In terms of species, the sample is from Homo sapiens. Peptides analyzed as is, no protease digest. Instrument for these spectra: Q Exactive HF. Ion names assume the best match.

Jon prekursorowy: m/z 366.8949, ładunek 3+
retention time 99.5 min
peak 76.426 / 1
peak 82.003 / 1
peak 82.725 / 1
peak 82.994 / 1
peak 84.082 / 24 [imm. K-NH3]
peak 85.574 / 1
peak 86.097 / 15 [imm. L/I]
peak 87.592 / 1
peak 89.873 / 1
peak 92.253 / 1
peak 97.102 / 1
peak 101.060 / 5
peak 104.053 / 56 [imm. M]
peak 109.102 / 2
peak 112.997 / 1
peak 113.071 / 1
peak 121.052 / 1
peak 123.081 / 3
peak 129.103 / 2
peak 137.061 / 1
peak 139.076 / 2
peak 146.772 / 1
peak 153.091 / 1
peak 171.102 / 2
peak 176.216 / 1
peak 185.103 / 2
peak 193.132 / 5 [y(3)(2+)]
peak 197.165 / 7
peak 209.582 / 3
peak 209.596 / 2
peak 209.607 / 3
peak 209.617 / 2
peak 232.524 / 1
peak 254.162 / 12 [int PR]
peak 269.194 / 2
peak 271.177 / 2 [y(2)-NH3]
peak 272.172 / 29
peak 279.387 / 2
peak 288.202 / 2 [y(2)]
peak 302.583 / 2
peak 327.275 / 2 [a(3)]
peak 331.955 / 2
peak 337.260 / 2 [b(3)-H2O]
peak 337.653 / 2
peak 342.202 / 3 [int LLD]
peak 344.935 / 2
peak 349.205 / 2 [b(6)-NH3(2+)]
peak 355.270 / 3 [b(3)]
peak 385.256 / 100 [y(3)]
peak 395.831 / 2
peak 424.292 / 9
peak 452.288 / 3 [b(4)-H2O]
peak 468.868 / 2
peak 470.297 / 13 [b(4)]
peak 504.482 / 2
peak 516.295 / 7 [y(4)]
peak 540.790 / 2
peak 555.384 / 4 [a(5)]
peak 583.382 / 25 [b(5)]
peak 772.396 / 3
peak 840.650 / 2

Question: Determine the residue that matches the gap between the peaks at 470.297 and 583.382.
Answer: The difference is 113.085, which corresponds to leucine or isoleucine (L/I), residue mass 113.084.

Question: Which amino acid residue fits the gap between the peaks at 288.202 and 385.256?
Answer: It works out to 97.054, which fits proline (P) (residue mass 97.053).

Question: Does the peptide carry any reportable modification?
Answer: None to report.

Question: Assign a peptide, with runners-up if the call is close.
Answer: KLLDLMPRL (confidence 0.99)

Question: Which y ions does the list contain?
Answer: y2, y3 and y4.

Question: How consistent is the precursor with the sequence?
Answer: By calculation the m/z is 366.8950, which means an error of -0.2 ppm.

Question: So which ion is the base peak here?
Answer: m/z: 385.256 | Ion: y(3) | Description: the last 3 residues (PRL), charge 1+

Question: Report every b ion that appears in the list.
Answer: b3, b4 and b5.